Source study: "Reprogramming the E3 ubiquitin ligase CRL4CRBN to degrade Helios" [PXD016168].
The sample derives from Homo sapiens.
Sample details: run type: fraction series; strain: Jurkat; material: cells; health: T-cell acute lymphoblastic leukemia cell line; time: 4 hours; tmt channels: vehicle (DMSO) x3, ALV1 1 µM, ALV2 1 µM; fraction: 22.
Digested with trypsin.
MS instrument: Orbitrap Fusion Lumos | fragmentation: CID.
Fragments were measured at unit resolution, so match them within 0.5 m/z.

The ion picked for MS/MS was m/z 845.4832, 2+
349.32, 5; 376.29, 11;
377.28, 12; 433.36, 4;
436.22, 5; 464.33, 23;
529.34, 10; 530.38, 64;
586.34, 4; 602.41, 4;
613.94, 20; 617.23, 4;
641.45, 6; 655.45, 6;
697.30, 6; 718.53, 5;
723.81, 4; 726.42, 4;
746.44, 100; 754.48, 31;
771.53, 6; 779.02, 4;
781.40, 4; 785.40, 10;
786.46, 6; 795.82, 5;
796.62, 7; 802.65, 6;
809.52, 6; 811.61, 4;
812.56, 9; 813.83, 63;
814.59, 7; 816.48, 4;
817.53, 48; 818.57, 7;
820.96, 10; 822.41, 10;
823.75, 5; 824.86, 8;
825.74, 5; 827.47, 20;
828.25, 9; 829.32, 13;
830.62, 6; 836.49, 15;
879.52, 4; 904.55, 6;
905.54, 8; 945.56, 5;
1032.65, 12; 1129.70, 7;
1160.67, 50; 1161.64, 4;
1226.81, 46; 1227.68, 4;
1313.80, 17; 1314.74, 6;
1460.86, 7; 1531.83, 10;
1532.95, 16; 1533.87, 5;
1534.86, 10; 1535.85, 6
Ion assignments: 376.29 y1 | 433.36 y2 | 530.38 y3 | 771.53 y5 | 945.56 y7 | 1129.70 y9 | 1226.81 y10 | 613.94 y10 2+ | 1313.80 y11 | 377.28 b1 | 464.33 b2 | 1160.67 b9 | 1314.74 b11 | 754.48 y5-NH3 | 349.32 a1 | 1032.65 y8 or b8 | 836.49 precursor-H2O 2+ | 1161.64 b9 iso1 | 1227.68 y10 iso1
Peptide call: [+229.1629]-FSPPSSSLQPGK[+229.1629]
Estimated confidence: high, 99%
Other possibilities: nothing close
PTMs: a TMT 6/10/11-plex tag on the N-terminus and a TMT 6/10/11-plex tag on K12
Explained intensity: 40%
Bonds covered: 8 of 11
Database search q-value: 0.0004
Observed mass: 1688.952 Da